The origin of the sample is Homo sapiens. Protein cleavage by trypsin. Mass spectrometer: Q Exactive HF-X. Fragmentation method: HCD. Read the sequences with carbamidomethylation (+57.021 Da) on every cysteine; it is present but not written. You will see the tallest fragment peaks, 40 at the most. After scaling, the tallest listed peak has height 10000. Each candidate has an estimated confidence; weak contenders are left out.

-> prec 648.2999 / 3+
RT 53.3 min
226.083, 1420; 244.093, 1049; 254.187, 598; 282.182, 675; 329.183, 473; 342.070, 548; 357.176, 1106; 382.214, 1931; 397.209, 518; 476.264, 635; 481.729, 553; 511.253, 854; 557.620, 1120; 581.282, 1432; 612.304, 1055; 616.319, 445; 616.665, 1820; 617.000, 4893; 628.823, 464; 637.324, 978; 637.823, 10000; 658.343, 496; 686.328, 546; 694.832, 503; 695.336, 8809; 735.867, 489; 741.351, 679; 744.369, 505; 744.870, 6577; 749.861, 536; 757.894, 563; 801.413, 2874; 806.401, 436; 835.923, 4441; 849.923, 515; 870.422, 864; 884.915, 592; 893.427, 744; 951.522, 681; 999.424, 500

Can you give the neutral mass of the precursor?
That works out to 1941.878 Da: (m/z − 1.00728) × 3.

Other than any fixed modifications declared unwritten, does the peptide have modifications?
Affirmative: phosphorylation on S3, a heavy SILAC label on R8 and a heavy SILAC label on R17.

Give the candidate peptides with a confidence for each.
* SSS[Phospho]LVDIR[Label:13C(6)]EEETEGGSR[Label:13C(6)], very likely, 95%

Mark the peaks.
b3-H3PO4+ = 244.093; b3+ = 342.070; b4-H3PO4+ = 357.176; y4+ = 382.214; y5+ = 511.253; y10++ = 581.282; y6+ = 612.304; y11-H2O++ = 628.823; y11++ = 637.823; y12-H2O++ = 686.328; y12++ = 695.336; y13-H2O++ = 735.867; y7+ = 741.351; y13++ = 744.870; y14++ = 801.413; y15-H3PO4++ = 835.923; y15++ = 884.915; y9+ = 999.424

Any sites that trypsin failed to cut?
No missed cleavages.

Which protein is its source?
Alsin (ALS2, Q96Q42), residues 464 to 480.

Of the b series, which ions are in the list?
b3.

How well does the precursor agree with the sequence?
Referenced to the computed m/z of 648.2979, the error is +3.0 ppm.